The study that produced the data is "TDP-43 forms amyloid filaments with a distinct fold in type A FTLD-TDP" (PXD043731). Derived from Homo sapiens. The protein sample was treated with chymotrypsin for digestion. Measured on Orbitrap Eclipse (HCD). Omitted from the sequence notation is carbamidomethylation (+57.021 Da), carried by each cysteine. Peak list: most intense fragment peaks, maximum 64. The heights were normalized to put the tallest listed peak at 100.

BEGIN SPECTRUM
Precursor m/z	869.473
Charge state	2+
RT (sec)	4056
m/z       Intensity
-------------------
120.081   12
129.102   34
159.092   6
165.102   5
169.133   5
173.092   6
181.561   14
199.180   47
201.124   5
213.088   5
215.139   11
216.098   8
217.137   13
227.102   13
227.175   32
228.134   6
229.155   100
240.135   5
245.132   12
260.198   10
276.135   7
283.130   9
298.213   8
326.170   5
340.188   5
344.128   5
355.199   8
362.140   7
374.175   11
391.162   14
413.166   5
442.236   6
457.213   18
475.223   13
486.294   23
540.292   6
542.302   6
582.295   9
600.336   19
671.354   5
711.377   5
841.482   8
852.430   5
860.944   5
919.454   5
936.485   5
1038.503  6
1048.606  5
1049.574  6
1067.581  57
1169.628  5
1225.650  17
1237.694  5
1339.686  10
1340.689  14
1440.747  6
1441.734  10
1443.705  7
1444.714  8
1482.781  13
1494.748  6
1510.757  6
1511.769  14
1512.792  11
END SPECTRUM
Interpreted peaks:
260.198 → y2
486.294 → y4
600.336 → y5
841.482 → y7
1067.581 → y9
1225.650 → y11
1339.686 → y12
1440.747 → y13
1511.769 → y14
227.175 → b2
298.213 → b3
711.377 → y6-NH3
1049.574 → y9-H2O
1494.748 → y14-NH3
199.180 → a2
340.188 → internal PEL
355.199 → internal PEK
1340.689 → y12 isotope
Likeliest peptide: LIATNGTPELQNPEKL
Match probability: 0.99
Could also be: none found
Modifications: none | Chemical formula: C76H128N20O26 | Intensity explained: 38% | Backbone bonds with an ion: 9 of 15 | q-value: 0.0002 | Order not fixed by the main ion series: G6-T7, P8-E9, L10-Q11, P13-E14, K15-L16